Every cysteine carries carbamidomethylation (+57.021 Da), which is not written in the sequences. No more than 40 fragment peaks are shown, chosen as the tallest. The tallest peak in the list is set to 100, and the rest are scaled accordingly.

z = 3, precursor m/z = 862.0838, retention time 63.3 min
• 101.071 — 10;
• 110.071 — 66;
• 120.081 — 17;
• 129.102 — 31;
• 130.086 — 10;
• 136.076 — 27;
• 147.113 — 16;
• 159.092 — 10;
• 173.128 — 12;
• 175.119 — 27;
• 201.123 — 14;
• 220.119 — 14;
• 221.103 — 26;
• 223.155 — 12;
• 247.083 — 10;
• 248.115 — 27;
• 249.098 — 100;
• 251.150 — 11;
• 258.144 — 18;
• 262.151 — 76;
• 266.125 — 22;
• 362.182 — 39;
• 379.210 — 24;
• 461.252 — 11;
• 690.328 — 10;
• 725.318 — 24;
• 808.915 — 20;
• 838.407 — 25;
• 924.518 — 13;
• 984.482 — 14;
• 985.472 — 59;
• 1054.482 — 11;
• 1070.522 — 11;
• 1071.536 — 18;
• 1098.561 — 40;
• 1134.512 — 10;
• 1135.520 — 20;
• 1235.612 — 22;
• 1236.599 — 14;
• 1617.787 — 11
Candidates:
#1 QHIVNDM[Oxidation]NPGNLHLFINAYN[Deamidated]SR 85%
Modified residues: oxidation on M7 and deamidation on N20; Chemical formula: C112H170N34O35S; Calculated mass: 2583.2289 Da; Mass error: +0.3 ppm; Matched intensity: 70%; Bond coverage: 10 of 21; Protein: Protein NDRG1 (NDRG1, Q92597); Location: 213-234; Species: Homo sapiens; Measured neutral mass: 2583.230 Da; Stretches of unproven order: Q1-H2, V4-N8, P9-L12, N17-N20
Matched peaks: 101.07 a1 | 110.07 H immonium | 120.08 F immonium | 136.08 Y immonium | 175.12 y1 | 223.16 internal-HI-CO | 248.12 b2-H2O | 249.10 b2-NH3 | 251.15 internal-HI | 262.15 y2 | 266.13 b2 | 362.18 b3-NH3 | 379.21 b3 | 461.25 b4-NH3 | 690.33 b6-NH3 | 725.32 y6 | 808.92 y14^2 | 838.41 y7 | 985.47 y8 | 1098.56 y9 | 1235.61 y10

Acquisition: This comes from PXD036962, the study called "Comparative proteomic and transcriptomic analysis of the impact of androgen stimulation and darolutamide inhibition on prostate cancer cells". Sample organism: Homo sapiens. Experimental condition: strain: VCaP; material: prostate cancer cell line. Proteins were subjected to digestion with trypsin. Acquisition details: instrument Q Exactive Plus, fragmentation HCD.